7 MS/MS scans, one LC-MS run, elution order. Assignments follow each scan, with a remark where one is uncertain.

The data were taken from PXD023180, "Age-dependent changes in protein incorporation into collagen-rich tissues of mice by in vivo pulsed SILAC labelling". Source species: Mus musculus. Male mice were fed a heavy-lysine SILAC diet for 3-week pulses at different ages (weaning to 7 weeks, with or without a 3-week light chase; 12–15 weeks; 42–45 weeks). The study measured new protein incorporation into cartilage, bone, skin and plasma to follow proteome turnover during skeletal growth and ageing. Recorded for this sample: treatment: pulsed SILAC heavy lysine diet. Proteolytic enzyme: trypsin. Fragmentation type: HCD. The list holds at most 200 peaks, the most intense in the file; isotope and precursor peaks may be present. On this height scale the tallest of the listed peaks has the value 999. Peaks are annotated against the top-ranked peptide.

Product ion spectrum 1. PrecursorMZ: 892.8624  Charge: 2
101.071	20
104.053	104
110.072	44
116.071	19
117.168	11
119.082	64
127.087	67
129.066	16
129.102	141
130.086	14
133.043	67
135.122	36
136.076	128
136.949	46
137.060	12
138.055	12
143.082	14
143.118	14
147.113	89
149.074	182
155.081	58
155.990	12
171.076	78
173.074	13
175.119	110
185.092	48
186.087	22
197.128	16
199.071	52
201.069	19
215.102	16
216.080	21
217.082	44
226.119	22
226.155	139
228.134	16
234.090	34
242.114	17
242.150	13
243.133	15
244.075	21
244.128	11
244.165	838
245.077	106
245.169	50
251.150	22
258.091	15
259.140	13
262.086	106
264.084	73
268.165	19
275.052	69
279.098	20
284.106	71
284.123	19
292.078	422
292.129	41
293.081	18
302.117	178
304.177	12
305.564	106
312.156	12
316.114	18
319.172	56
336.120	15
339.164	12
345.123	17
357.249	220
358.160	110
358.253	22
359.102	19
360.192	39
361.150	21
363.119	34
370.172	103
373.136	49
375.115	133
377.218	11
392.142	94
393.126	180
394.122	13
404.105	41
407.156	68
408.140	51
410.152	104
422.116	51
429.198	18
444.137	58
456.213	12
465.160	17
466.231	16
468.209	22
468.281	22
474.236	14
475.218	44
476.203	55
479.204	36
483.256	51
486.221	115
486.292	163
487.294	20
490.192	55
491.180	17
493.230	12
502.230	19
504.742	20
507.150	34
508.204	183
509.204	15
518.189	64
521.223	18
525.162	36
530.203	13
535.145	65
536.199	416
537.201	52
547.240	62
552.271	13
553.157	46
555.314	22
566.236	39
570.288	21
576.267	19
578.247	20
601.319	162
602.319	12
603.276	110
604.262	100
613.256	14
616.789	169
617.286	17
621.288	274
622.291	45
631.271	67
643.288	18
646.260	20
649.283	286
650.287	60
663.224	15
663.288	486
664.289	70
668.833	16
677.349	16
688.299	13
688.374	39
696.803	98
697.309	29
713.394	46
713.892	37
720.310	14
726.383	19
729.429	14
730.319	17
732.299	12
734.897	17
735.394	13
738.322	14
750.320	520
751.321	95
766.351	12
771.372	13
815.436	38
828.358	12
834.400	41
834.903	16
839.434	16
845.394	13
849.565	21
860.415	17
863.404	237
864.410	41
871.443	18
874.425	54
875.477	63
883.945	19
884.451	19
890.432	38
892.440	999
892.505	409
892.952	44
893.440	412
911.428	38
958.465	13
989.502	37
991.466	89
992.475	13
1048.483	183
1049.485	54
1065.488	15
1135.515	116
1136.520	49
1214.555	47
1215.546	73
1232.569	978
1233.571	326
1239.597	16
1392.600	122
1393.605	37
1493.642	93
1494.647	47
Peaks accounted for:
y1 175.119
y3 319.172
y4 479.204
y5 566.236
y6 663.288
y7 750.320
y8 863.404
y9 991.466
y10 1048.483
y11 1135.515
y12 1232.569
y12^2 616.789
y13 1392.600
y13^2 696.803
y14 1493.642
b2 292.078
b3 393.126
b4 553.157
y6-NH3 646.260
y8-H2O 845.394
y12-H2O 1214.555
y12-NH3 1215.546
y14-H2O^2 738.322
b3-H2O 375.115
b4-H2O 535.145
a2 264.084
a4 525.162
internal PSG 242.114
internal C[Carbamidomethyl]PS 345.123
internal PSGQ 370.172
internal C[Carbamidomethyl]TC[Carbamidomethyl]-H2O 404.105
internal C[Carbamidomethyl]TC[Carbamidomethyl] 422.116
internal PSGQI 483.256
internal PSGQIS 570.288
imm Q 101.071
imm M 104.053
imm C(cam) 133.043
b2 13C 293.081
y12^2 13C 617.286
y6 13C 664.289
y13^2 13C 697.309
y7 13C 751.321
y8 13C 864.410
y9 13C 992.475
y10 13C 1049.485
y11 13C 1136.520
y12 13C 1233.571
y13 13C 1393.605
y14 13C 1494.647
Shortlist: {"MC[Carbamidomethyl]TC[Carbamidomethyl]PSGQISPSC[Carbamidomethyl]GSR": "99%"}
Mods: carbamidomethylation on C2, carbamidomethylation on C4 and carbamidomethylation on C13
Molecular formula: C67H113N23O26S4

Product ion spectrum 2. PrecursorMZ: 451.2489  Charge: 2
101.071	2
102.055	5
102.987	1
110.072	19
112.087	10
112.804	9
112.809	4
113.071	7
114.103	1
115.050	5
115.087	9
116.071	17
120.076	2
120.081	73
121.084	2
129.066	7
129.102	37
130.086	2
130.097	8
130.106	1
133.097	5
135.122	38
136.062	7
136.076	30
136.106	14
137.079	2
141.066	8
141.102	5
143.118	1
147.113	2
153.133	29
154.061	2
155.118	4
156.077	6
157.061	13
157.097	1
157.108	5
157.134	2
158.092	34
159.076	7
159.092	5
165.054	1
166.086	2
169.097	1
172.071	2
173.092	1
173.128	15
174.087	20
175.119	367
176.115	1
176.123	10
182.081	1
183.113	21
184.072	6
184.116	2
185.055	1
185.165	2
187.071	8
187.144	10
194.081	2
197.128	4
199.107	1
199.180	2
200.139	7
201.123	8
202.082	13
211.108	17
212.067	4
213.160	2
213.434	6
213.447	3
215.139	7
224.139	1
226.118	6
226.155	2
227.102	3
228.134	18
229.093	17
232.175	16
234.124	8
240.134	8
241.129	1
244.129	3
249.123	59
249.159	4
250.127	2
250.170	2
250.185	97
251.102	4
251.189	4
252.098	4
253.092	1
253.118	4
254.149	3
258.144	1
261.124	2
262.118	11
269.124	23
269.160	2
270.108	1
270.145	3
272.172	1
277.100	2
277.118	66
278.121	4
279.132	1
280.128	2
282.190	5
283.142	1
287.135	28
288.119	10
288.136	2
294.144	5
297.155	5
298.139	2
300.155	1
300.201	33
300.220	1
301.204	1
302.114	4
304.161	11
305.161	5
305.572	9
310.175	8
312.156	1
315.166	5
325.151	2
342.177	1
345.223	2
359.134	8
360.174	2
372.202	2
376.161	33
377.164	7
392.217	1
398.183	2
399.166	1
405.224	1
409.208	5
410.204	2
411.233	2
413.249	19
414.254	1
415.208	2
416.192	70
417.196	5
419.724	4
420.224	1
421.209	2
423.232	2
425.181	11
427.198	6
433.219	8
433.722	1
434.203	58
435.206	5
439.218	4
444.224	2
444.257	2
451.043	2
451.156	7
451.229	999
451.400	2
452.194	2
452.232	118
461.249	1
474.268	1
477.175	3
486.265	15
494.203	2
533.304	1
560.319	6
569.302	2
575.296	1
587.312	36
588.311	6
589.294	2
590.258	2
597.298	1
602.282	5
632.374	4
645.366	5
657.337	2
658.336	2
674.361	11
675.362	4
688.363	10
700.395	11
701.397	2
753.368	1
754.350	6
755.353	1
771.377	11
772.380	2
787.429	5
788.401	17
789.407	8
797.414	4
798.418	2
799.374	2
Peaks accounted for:
y1 153.133
y2 250.185
y4 560.319
b2 172.071
b3 229.093
b4 342.177
y1-H2O 135.122
y1-NH3 136.106
y2-H2O 232.175
b2-H2O 154.061
b3-NH3 212.067
b4-NH3 325.151
imm F 120.081
imm Y 136.076
imm F 13C 121.084
imm Y 13C 137.079
y2 13C 251.189
Shortlist: {"NGGLYFPK[Label:13C(6)]": "80%", "other": "20%"}

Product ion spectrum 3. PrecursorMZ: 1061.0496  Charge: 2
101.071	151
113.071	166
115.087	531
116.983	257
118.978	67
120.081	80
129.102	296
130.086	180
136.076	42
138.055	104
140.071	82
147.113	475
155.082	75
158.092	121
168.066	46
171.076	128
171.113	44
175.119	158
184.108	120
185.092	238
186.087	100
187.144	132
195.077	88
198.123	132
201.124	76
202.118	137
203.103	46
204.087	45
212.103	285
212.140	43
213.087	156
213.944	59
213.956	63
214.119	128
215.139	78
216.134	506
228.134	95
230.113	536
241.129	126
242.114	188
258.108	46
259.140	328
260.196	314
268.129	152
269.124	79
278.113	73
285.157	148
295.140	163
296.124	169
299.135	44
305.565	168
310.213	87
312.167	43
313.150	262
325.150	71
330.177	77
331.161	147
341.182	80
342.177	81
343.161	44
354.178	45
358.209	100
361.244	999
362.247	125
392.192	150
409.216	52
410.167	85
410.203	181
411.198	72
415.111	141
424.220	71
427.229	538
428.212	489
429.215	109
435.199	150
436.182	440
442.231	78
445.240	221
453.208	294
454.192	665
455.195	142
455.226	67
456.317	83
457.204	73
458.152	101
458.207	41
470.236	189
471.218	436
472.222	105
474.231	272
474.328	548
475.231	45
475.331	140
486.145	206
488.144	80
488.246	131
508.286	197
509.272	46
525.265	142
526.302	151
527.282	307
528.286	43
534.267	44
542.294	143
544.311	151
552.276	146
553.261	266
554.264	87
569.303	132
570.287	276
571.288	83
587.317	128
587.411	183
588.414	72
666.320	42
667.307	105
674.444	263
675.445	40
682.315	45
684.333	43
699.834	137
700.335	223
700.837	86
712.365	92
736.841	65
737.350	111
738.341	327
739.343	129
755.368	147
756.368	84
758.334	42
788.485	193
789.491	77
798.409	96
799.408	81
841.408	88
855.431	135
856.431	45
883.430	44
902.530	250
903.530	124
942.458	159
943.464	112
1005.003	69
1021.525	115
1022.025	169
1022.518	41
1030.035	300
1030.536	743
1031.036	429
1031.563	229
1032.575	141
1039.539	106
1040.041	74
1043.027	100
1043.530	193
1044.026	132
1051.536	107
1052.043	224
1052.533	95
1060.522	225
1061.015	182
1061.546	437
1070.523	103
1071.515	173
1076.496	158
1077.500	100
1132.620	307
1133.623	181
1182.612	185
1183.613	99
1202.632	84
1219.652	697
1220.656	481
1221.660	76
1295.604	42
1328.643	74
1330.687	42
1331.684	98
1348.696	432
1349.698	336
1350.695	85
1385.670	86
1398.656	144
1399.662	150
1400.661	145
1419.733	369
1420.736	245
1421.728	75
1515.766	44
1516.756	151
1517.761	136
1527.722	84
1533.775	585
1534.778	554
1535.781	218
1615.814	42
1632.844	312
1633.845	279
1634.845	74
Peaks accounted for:
y1 147.113
y2 260.196
y3 361.244
y4 474.328
y5 587.411
y6 674.444
y7 788.485
y8 902.530
y9 1031.563
y10 1132.620
y11 1219.652
y12 1348.696
y13 1419.733
y14 1533.775
y15 1632.844
b4 488.246
b5 587.317
y1-H2O 129.102
y1-NH3 130.086
y4-H2O 456.317
y11-NH3 1202.632
y12-H2O 1330.687
y14-H2O 1515.766
y14-NH3 1516.756
y15-NH3 1615.814
b2-H2O 213.087
b4-H2O 470.236
b4-NH3 471.218
b5-H2O 569.303
b5-NH3 570.287
b6-NH3 684.333
b7-NH3 755.368
b8-H2O 883.430
b10-H2O 1071.515
b14-H2O^2 758.334
a2 203.103
p-H2O^2 1051.536
internal VNA 285.157
y3 13C 362.247
b4-NH3 13C 472.222
y4 13C 475.331
b5-NH3 13C 571.288
y5 13C 588.414
y6 13C 675.445
b7-NH3 13C 756.368
y7 13C 789.491
y8 13C 903.530
y9 13C 1032.575
p-H2O^2 13C 1052.043
y10 13C 1133.623
y11 13C 1220.656
y11 13C2 1221.660
y12-H2O 13C 1331.684
y12 13C 1349.698
y12 13C2 1350.695
y13 13C 1420.736
y13 13C2 1421.728
y14-NH3 13C 1517.761
y14 13C 1534.778
y14 13C2 1535.781
y15 13C 1633.845
y15 13C2 1634.845
Shortlist: {"Q[Deamidated]TTRVNAESTENNSLLTIK via the M+1 peak": "70%", "QTTRVNAESTENNSLLTIK via the M+2 peak": "10%", "QTTRVN[Deamidated]AESTENNSLLTIK via the M+1 peak": "5%"}
Either deamidation, or the instrument picked a heavier isotope.

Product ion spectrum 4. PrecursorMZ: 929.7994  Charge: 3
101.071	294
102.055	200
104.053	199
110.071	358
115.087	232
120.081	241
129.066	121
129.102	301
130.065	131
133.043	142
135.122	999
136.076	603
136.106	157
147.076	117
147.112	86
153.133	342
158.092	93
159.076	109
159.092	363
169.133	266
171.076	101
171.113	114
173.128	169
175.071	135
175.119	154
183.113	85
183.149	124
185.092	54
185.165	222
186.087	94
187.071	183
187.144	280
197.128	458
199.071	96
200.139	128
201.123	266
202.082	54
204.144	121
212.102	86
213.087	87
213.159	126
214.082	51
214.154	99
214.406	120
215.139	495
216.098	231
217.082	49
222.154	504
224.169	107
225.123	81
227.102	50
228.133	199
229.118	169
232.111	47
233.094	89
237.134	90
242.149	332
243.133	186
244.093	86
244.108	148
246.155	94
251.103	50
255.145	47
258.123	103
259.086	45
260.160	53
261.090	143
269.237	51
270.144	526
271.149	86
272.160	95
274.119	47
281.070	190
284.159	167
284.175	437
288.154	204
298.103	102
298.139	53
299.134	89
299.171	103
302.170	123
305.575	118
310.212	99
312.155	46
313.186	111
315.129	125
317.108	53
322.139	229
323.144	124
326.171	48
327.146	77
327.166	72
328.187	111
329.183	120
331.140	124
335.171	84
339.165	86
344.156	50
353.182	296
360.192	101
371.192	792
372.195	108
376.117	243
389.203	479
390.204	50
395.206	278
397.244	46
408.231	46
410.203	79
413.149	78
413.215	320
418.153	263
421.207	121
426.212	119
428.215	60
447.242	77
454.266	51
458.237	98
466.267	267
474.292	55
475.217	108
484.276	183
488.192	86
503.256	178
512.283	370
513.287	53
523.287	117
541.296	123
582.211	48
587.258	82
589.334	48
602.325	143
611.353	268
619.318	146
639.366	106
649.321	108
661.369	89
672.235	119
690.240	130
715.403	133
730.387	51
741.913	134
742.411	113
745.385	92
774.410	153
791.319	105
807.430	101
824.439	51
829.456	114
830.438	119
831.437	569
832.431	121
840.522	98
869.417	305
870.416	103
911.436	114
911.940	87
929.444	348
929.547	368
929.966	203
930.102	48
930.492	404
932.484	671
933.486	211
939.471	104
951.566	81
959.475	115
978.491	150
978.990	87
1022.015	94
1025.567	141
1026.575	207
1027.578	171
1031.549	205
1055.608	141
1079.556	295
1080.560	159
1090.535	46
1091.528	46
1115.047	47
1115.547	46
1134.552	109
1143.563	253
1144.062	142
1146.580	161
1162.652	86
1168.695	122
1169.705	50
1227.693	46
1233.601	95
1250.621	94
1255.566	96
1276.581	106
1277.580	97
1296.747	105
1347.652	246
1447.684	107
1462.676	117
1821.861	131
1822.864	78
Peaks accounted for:
y1 153.133
y2 284.175
y3 413.215
y4 512.283
y5 611.353
y6 774.410
y7 831.437
y8 932.484
y9 1031.549
y10 1146.580
y11 1233.601
y13 1347.652
y14 1462.676
y17 1821.861
y17^2 911.436
y18^2 978.491
y19^2 1022.015
y20^2 1115.047
y21^2 1143.563
y23^2 1250.621
b2 175.071
b3 288.154
b4 389.203
b7 745.385
b11 1162.652
y1-H2O 135.122
y1-NH3 136.106
y3-H2O 395.206
y8-NH3^2 458.237
y21-H2O^2 1134.552
b3-H2O 270.144
b4-H2O 371.192
b5-H2O 484.276
b6-H2O 541.296
b10-H2O^2 523.287
a2 147.076
a3 260.160
internal GGS 202.082
internal TLG 272.160
internal SIT-H2O 284.159
internal SIT 302.170
internal DGGS 317.108
internal TGY 322.139
internal VVE 328.187
internal GWS 331.140
internal PVY 360.192
internal WSK[Label:13C(6)] 408.231
internal VTGY 421.207
internal PVYD 475.217
imm E 102.055
imm M 104.053
imm Y 136.076
imm W 159.092
b3-H2O 13C 271.149
b4-H2O 13C 372.195
b4 13C 390.204
y4 13C 513.287
y17^2 13C 911.940
y8 13C 933.486
y18^2 13C 978.990
y20^2 13C 1115.547
y21^2 13C 1144.062
y17 13C 1822.864
Shortlist: {"SSITLGWSK[Label:13C(6)]PVYDGGSDVTGYVVEMK[Label:13C(6)]": "99%"}
Mods: a heavy SILAC label on K9 and a heavy SILAC label on K26
Molecular formula: C112[13C]12H191N29O41S

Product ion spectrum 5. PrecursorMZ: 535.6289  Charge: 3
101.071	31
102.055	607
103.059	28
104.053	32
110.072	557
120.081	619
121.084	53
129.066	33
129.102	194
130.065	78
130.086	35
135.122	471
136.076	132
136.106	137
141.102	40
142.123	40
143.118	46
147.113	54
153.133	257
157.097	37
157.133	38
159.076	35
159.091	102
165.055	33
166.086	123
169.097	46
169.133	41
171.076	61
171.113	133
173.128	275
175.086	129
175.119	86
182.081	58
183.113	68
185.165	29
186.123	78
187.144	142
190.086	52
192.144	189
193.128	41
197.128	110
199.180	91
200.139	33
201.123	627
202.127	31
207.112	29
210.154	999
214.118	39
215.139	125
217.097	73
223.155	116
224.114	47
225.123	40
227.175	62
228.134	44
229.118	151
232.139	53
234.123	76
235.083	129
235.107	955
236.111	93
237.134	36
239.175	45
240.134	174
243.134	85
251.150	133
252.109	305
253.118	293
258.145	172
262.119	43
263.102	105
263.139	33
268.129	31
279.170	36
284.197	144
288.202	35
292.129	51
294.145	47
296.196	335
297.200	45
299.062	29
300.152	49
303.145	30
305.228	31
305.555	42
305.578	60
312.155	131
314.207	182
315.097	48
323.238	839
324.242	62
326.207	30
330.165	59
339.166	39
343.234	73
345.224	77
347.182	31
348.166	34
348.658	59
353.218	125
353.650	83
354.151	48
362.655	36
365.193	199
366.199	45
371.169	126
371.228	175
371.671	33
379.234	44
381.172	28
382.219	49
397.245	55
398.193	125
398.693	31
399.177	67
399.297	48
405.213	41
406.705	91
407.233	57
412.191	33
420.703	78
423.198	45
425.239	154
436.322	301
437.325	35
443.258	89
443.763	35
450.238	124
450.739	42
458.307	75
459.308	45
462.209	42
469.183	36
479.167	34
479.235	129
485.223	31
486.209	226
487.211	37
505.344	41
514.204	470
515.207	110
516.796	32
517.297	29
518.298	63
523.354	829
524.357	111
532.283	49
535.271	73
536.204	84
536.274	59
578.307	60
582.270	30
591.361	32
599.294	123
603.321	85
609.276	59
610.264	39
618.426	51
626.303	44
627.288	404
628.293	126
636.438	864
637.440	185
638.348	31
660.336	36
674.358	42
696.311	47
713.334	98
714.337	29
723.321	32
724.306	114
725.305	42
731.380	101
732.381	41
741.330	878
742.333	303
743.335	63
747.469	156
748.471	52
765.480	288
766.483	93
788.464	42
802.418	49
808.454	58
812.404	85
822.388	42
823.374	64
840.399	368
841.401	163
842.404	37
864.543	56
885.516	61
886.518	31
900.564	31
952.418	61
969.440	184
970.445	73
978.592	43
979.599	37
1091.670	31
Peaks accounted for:
y1 153.133
y2 210.154
y3 323.238
y4 436.322
y5 523.354
y6 636.438
y7 765.480
y8 864.543
y9 978.592
y10 1091.670
b2 263.102
b4 514.204
b5 627.288
b6 741.330
b6^2 371.169
b7 840.399
b7^2 420.703
b8 969.440
b8^2 485.223
y1-H2O 135.122
y1-NH3 136.106
y2-H2O 192.144
y2-NH3 193.128
y3-H2O 305.228
y5-H2O 505.344
y6-H2O 618.426
y7-H2O 747.469
b5-H2O 609.276
b5-NH3 610.264
b6-H2O 723.321
b6-NH3 724.306
b6-NH3^2 362.655
b7-H2O 822.388
b7-NH3 823.374
b7-NH3^2 412.191
b8-NH3 952.418
a2 235.107
a4 486.209
a5 599.294
a6 713.334
a7 812.404
internal LG-CO 143.118
internal LG 171.113
internal LS-CO 173.128
internal LS-H2O 183.113
internal NV-CO 186.123
internal LL-CO 199.180
internal IN-CO 200.139
internal LS 201.123
internal NV 214.118
internal EL-CO 215.139
internal HI-CO 223.155
internal NH-CO 224.114
internal EL-H2O 225.123
internal LL 227.175
internal IN 228.134
internal VE 229.118
internal FN-CO 234.123
internal EL 243.134
internal HI 251.150
internal NH 252.109
internal FN 262.119
internal LLG 284.197
internal LSL-H2O 296.196
internal ELS-H2O 312.155
internal LSL 314.207
internal ELS 330.165
internal NHI 365.193
internal SLLG 371.228
internal FNH 399.177
internal NHIN 479.235
imm E 102.055
imm H 110.072
imm F 120.081
imm E 13C 103.059
imm F 13C 121.084
internal LS 13C 202.127
a2 13C 236.111
internal LSL-H2O 13C 297.200
y3 13C 324.242
internal NHI 13C 366.199
b6^2 13C 371.671
y4 13C 437.325
a4 13C 487.211
b4 13C 515.207
y5 13C 524.357
b5 13C 628.293
y6 13C 637.440
a6 13C 714.337
b6-NH3 13C 725.305
b6 13C 742.333
b6 13C2 743.335
y7-H2O 13C 748.471
y7 13C 766.483
b7 13C 841.401
b7 13C2 842.404
b8 13C 970.445
y9 13C 979.599
Shortlist: {"DFNHINVELSLLGK[Label:13C(6)]": "99%"}
Mods: a heavy SILAC label on K14
Molecular formula: C66[13C]6H115N19O22

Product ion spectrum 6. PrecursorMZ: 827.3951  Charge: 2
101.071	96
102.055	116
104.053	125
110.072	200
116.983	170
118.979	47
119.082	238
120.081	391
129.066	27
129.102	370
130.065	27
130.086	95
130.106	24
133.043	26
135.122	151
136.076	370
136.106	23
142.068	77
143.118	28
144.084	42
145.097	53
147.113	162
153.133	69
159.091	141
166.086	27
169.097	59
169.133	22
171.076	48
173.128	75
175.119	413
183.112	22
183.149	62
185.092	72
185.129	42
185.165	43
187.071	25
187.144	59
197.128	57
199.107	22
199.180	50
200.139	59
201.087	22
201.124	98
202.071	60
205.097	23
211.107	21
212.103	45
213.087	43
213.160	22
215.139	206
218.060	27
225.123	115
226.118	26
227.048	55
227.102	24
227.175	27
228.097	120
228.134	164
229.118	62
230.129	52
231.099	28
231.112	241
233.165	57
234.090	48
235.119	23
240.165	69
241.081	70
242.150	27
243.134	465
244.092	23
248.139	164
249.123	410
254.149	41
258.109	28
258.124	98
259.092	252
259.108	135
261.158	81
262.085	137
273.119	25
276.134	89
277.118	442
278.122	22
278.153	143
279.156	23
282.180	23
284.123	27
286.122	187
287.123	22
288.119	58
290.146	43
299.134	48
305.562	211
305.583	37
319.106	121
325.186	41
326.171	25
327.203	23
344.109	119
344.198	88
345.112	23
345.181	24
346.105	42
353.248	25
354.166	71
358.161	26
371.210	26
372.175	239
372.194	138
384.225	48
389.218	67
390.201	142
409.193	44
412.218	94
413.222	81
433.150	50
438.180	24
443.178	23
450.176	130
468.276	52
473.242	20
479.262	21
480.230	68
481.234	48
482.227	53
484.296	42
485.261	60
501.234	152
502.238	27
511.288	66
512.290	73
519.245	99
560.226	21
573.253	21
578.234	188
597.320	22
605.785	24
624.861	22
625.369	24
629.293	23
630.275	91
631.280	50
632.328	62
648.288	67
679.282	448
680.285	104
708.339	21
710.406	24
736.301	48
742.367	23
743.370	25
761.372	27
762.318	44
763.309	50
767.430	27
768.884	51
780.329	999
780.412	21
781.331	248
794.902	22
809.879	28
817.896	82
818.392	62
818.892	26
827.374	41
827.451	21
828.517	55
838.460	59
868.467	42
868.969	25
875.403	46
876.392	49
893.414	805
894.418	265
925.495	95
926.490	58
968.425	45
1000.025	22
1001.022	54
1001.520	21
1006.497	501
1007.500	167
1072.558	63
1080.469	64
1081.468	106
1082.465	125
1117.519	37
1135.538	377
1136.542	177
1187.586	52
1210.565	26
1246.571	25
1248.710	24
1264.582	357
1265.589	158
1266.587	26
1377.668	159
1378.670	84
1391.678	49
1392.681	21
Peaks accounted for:
y1 175.119
y2 290.146
y3 450.176
y4 578.234
y5 679.282
y6 780.329
y7 893.414
y8 1006.497
y9 1135.538
y10 1264.582
y11 1377.668
b2 277.118
b3 390.201
b4 519.245
b5 648.288
b6 761.372
y2-NH3 273.119
y3-NH3 433.150
y4-H2O 560.226
y6-H2O 762.318
y6-NH3 763.309
y7-H2O 875.403
y7-NH3 876.392
y9-H2O 1117.519
y10-H2O 1246.571
b2-H2O 259.108
b3-H2O 372.194
b4-H2O 501.234
b5-H2O 630.275
b10-NH3 1187.586
a1 102.055
a2 249.123
internal LT-CO 187.144
internal LT-H2O 197.128
internal LL-CO 199.180
internal LT 215.139
internal LE-H2O 225.123
internal LL 227.175
internal EE-CO 231.099
internal FL-CO 233.165
internal EE-H2O 241.081
internal LE 243.134
internal EE 259.092
internal FL 261.158
internal LEE-H2O 354.166
internal LEE 372.175
internal LEEL 485.261
imm Q 101.071
imm F 120.081
imm C(cam) 133.043
b2 13C 278.122
b4-H2O 13C 502.238
b5-H2O 13C 631.280
y5 13C 680.285
y6 13C 781.331
y7 13C 894.418
y8 13C 1007.500
y9 13C 1136.542
y10 13C 1265.589
y10 13C2 1266.587
y11 13C 1378.670
Shortlist: {"Q[Deamidated]FLEELLTTQC[Carbamidomethyl]DR": "99%"}
Mods: deamidation on Q1 and carbamidomethylation on C11
Molecular formula: C70H112N18O26S

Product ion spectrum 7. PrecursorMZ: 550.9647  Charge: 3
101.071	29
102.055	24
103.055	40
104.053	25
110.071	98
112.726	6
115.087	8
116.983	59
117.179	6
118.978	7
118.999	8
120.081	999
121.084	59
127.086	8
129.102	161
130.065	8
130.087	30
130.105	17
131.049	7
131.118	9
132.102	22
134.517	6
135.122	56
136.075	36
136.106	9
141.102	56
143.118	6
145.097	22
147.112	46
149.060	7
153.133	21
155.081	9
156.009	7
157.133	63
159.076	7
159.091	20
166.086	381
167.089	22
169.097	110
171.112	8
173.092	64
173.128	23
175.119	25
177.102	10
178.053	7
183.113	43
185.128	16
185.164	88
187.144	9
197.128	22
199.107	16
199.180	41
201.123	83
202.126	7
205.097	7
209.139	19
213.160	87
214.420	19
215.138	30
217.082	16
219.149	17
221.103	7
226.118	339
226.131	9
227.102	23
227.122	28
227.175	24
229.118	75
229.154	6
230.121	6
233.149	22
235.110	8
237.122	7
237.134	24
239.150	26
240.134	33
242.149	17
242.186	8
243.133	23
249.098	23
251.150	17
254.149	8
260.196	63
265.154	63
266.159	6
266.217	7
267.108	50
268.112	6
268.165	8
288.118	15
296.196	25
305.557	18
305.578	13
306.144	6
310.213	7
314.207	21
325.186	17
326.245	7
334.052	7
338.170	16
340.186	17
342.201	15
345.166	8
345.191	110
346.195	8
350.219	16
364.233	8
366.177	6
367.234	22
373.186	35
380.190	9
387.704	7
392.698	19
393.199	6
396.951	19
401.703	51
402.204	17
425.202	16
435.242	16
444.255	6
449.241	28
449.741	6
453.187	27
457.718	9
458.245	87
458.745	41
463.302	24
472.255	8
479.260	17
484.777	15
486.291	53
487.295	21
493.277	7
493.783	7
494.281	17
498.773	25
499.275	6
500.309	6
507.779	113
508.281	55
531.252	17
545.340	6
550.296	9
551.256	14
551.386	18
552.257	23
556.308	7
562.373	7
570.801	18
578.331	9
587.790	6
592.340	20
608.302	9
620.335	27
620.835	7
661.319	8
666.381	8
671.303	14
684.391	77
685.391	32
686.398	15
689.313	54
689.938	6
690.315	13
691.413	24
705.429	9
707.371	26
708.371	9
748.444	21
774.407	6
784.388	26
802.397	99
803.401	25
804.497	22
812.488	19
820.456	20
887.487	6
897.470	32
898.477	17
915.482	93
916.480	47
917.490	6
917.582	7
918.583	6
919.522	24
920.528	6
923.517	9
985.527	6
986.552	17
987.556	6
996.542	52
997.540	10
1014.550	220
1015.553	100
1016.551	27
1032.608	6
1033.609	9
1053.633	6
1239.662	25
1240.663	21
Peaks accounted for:
y1 166.086
y2 265.154
b2 267.108
b3 453.187
b5 689.313
b6 802.397
b6^2 401.703
b7 915.482
b7^2 458.245
b8 1014.550
b8^2 507.779
b9^2 556.308
b11 1239.662
b11^2 620.335
b2-H2O 249.098
b5-H2O 671.303
b6-H2O 784.388
b6-H2O^2 392.698
b7-H2O 897.470
b7-H2O^2 449.241
b8-H2O 996.542
b8-H2O^2 498.773
a1 102.055
a5 661.319
a6 774.407
a7 887.487
a8 986.552
internal PA-CO 141.102
internal PA 169.097
internal GF-CO 177.102
internal LV-CO 185.164
internal VP 197.128
internal IL-CO 199.180
internal GF 205.097
internal VH-CO 209.139
internal LV 213.160
internal PAG 226.118
internal IL 227.175
internal VH 237.134
internal HI 251.150
internal VPA 268.165
internal LVP 310.213
internal VPAG 325.186
internal ILV 326.245
internal VHI 350.219
internal HIL 364.233
internal PAGF 373.186
internal VHIL 463.302
internal PAGFV 472.255
imm H 110.071
imm F 120.081
imm W 159.091
imm F 13C 121.084
y1 13C 167.089
internal PAG 13C 227.122
y2 13C 266.159
b2 13C 268.112
b6-H2O^2 13C 393.199
b6^2 13C 402.204
b7-H2O^2 13C 449.741
b7^2 13C 458.745
b8-H2O^2 13C 499.275
b8^2 13C 508.281
b11^2 13C 620.835
b5 13C 690.315
b6 13C 803.401
b7-H2O 13C 898.477
b7 13C 916.480
b7 13C2 917.490
a8 13C 987.556
b8-H2O 13C 997.540
b8 13C 1015.553
b8 13C2 1016.551
b11 13C 1240.663
Shortlist: {"EHWVHILVPAGFVF": "99%"}
Mods: none
Molecular formula: C83H115N19O17